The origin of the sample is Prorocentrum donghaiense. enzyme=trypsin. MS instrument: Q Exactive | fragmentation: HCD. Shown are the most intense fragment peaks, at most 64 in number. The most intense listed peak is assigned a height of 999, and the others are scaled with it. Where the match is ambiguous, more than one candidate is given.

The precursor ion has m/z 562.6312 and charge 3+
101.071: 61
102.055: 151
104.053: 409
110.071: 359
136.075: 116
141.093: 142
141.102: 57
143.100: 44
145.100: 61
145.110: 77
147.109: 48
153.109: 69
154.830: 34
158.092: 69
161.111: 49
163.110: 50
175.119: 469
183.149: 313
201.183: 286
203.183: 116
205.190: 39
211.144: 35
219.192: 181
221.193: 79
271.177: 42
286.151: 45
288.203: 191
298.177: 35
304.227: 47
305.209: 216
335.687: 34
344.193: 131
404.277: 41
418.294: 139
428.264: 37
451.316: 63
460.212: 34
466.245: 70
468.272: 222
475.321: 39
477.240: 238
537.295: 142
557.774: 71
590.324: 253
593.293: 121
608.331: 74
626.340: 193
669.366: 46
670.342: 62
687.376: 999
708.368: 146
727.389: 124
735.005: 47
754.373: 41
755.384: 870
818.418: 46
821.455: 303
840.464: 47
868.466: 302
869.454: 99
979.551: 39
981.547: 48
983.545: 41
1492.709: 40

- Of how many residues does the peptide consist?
  12 residues in total.

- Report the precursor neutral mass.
  Taking the proton mass 1.00728 off the m/z and then multiplying by 3 gives 1684.872 Da.

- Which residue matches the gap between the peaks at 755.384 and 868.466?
  The gap equals 113.082 and corresponds to leucine or isoleucine (L/I), which has a residue mass of 113.084.

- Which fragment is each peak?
  y1 +R = 175.119, y4 +SSQ = 477.240, y5 +L = 590.324, y6 +P = 687.376, y6++ = 344.193, y7 +M = 818.418, b1 +(+304.21)-Y = 468.272, b3 +SA = 626.340, b4 +E = 755.384, b5 +L = 868.466, y1-NH3 = 158.092, y2-NH3 = 286.151, y4-NH3 = 460.212, y6-H2O = 669.366, y6-NH3 = 670.342, y10-NH3++ = 557.774, b2-H2O = 537.295, b3-H2O = 608.331, a4 = 727.389, int(PL-CO) = 183.149, int(PL) = 211.144, int(PLS) = 298.177, Imm-Q = 101.071, Imm-E = 102.055, Imm-M = 104.053, Imm-Y = 136.075, tag ion = 305.209

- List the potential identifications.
  (+304.21)-YSAELMPLSSQR 0.99

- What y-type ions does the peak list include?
  y1, y4, y5, y6 and y7.